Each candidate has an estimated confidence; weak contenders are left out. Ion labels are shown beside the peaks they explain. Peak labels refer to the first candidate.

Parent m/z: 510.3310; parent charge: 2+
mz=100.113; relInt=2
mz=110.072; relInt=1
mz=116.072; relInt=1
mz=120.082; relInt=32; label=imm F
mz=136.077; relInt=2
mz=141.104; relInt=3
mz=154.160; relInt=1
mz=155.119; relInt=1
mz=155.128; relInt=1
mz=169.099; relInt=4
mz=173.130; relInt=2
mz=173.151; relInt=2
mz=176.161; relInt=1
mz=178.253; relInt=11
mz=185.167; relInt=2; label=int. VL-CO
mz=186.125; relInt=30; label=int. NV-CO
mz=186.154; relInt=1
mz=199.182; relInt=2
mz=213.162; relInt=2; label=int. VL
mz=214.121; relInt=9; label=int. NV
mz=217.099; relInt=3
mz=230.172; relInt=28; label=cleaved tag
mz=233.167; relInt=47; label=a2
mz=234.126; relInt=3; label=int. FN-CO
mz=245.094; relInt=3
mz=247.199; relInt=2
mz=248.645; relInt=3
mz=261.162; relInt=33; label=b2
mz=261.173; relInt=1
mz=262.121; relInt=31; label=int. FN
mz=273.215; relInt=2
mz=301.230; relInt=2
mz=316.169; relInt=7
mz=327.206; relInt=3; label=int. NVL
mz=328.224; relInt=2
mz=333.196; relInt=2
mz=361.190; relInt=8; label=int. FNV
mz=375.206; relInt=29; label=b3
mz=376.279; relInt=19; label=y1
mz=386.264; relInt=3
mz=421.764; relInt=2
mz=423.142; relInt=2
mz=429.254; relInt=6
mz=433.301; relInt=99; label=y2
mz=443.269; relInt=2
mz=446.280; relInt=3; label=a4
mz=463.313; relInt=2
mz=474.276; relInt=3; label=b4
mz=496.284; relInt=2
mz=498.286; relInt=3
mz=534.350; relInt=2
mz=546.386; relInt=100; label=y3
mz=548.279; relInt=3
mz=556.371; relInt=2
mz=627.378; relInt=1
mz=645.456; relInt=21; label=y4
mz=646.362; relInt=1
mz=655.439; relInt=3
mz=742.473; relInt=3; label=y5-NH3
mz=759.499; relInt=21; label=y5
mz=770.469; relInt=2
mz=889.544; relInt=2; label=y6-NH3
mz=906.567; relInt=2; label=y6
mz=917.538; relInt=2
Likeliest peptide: IFNVLGK[TMT6plex] [99%]
PTMs: a TMT 6/10/11-plex tag on K7
Chemical formula: C46[13C]4H83N10[15N]O11
Error: +9.4 ppm
Explained intensity: 84%
Species: Desulfitobacterium hafniense
Observed mass: 1018.647 Da
Order not shown by the fragments: none

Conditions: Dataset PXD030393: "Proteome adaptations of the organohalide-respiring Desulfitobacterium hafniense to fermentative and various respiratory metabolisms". The sample was prepared from Desulfitobacterium hafniense DCB-2. Sample details: strain: DCB-2; material: cells; extract: OFF-Gel peptide fraction; fraction: 11. Digestion: trypsin. Setup: Orbitrap Fusion Lumos, HCD.